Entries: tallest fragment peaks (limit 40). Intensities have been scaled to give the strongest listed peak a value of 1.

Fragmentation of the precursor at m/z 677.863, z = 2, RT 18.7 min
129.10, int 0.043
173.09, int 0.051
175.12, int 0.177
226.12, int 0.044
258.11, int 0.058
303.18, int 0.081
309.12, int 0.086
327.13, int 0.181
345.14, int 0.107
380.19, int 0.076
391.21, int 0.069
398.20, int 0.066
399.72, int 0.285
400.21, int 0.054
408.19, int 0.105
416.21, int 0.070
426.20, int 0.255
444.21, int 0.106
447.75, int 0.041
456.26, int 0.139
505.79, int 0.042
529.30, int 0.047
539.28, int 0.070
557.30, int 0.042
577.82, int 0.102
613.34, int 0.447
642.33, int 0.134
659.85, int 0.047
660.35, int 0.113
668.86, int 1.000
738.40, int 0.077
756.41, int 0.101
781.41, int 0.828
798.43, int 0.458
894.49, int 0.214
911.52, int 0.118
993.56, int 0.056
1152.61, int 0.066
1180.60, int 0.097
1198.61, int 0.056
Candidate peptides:
* EAGSVLPAGNRGAR | confident
Molecular formula: C55H95N21O19; Calculated monoisotopic mass: 1353.7113 Da; Explained intensity: 85%; Measured neutral mass: 1353.711 Da
Identified fragments: 175.12 y1, 303.18 y3, 798.43 y8, 399.72 y8^2, 911.52 y9, 456.26 y9^2, 505.79 y10^2, 577.82 y12^2, 613.34 y13^2, 258.11 b3, 345.14 b4, 444.21 b5, 557.30 b6, 1180.60 b13, 781.41 y8-NH3, 391.21 y8-NH3^2, 894.49 y9-NH3, 447.75 y9-NH3^2, 993.56 y10-NH3, 327.13 b4-H2O, 426.20 b5-H2O, 539.28 b6-H2O, 173.09 a2, 416.21 a5, 529.30 a6, 1152.61 a13, 668.86 p-H2O^2, 226.12 internal-PAG

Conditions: Sample conditions: run type: standard. Ions fragmented via HCD. The peptides are synthetic standards.